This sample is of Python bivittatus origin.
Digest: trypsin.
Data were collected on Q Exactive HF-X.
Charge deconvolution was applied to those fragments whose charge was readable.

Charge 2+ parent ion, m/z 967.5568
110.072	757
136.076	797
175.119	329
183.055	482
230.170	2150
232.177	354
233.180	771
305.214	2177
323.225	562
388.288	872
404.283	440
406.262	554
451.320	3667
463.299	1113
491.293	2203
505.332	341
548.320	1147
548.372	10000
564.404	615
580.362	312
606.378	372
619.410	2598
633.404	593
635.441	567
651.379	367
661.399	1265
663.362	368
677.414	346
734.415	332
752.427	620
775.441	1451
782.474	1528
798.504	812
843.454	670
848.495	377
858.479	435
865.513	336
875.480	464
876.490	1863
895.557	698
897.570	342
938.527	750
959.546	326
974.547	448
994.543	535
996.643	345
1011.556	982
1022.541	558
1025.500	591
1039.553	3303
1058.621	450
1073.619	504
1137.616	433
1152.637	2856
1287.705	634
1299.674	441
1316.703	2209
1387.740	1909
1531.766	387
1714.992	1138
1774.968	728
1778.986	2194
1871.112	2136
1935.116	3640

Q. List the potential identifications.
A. (+304.21)-WGLNTYLYAPK(+304.21) (prob. 99%)

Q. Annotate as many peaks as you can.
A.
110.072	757 [n/a]
136.076	797 [imm Y]
175.119	329 [n/a]
183.055	482 [n/a]
230.170	2150 [n/a]
232.177	354 [n/a]
233.180	771 [n/a]
305.214	2177 [cleaved tag]
323.225	562 [n/a]
388.288	872 [n/a]
404.283	440 [n/a]
406.262	554 [n/a]
451.320	3667 [y(1)+]
463.299	1113 [a(1)+]
491.293	2203 [b(1)+]
505.332	341 [n/a]
548.320	1147 [b(2)+]
548.372	10000 [y(2)+]
564.404	615 [n/a]
580.362	312 [n/a]
606.378	372 [n/a]
619.410	2598 [y(3)+]
633.404	593 [a(3)+]
635.441	567 [n/a]
651.379	367 [n/a]
661.399	1265 [b(3)+]
663.362	368 [n/a]
677.414	346 [n/a]
734.415	332 [n/a]
752.427	620 [n/a]
775.441	1451 [b(4)+]
782.474	1528 [y(4)+]
798.504	812 [n/a]
843.454	670 [n/a]
848.495	377 [a(5)+]
858.479	435 [b(5)-H2O+]
865.513	336 [n/a]
875.480	464 [n/a]
876.490	1863 [b(5)+]
895.557	698 [y(5)+]
897.570	342 [n/a]
938.527	750 [n/a]
959.546	326 [n/a]
974.547	448 [n/a]
994.543	535 [n/a]
996.643	345 [n/a]
1011.556	982 [a(6)+]
1022.541	558 [n/a]
1025.500	591 [n/a]
1039.553	3303 [b(6)+]
1058.621	450 [y(6)+]
1073.619	504 [n/a]
1137.616	433 [n/a]
1152.637	2856 [b(7)+]
1287.705	634 [n/a]
1299.674	441 [n/a]
1316.703	2209 [n/a]
1387.740	1909 [n/a]
1531.766	387 [n/a]
1714.992	1138 [n/a]
1774.968	728 [n/a]
1778.986	2194 [n/a]
1871.112	2136 [n/a]
1935.116	3640 [n/a]

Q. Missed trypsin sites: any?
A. None present.